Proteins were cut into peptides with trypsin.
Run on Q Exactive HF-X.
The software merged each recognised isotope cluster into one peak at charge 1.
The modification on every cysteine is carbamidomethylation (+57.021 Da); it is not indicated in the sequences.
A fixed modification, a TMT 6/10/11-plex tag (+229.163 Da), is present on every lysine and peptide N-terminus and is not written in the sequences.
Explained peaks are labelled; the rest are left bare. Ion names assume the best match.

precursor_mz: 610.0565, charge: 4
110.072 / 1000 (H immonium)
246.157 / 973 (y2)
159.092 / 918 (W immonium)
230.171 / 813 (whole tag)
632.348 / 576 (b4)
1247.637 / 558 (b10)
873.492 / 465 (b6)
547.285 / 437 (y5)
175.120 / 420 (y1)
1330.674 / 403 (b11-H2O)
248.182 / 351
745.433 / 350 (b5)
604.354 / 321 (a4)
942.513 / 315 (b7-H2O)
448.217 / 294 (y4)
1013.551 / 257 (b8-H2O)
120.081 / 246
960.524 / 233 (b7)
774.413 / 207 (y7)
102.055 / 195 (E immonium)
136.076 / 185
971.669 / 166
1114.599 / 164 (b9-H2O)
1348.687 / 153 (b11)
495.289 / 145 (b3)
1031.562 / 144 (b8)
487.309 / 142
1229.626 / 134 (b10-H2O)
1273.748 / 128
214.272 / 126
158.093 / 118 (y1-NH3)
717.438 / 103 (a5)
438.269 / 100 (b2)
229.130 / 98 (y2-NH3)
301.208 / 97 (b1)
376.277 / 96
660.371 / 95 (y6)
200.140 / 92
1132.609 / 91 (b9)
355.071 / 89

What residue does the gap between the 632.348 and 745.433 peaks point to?
Observed 113.085, residue mass 113.084, matched to leucine or isoleucine (L/I).

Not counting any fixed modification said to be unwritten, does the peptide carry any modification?
No modification to report.

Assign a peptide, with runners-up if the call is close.
AHGHLQSATDTWENLVSDAR (confidence 99%)